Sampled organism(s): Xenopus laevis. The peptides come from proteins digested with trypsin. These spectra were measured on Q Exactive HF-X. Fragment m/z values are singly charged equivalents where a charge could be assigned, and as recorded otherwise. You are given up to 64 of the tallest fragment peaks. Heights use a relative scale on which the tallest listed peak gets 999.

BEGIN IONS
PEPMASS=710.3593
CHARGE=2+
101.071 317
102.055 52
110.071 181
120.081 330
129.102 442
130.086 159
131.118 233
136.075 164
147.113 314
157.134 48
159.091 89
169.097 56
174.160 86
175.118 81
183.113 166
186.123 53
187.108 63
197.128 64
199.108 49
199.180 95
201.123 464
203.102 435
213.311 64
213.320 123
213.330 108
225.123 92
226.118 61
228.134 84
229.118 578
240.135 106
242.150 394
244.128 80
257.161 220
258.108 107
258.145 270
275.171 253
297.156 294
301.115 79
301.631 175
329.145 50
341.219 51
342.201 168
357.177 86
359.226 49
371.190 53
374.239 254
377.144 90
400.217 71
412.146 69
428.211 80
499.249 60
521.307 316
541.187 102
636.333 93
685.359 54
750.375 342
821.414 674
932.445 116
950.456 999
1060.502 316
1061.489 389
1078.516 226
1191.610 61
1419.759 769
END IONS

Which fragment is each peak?
y1 147.113, y2 275.171, y3 374.239, y4 521.307, y5 636.333, y6 750.375, y7 821.414, y8 950.456, y9 1078.516, b2 229.118, b3 342.201, y1-H2O 129.102, y1-NH3 130.086, y2-H2O 257.161, y2-NH3 258.145, y8-H2O 932.445, y9-H2O 1060.502, y9-NH3 1061.489, a2 201.123, internal VQ 228.134, internal LQ 242.150, internal QE 258.108, internal AND 301.115, internal QEA 329.145, internal DLQ 357.177, internal LQE 371.190, internal NDF 377.144, Q immonium 101.071, E immonium 102.055, F immonium 120.081

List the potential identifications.
1. LDLQEANDFVQK, 99%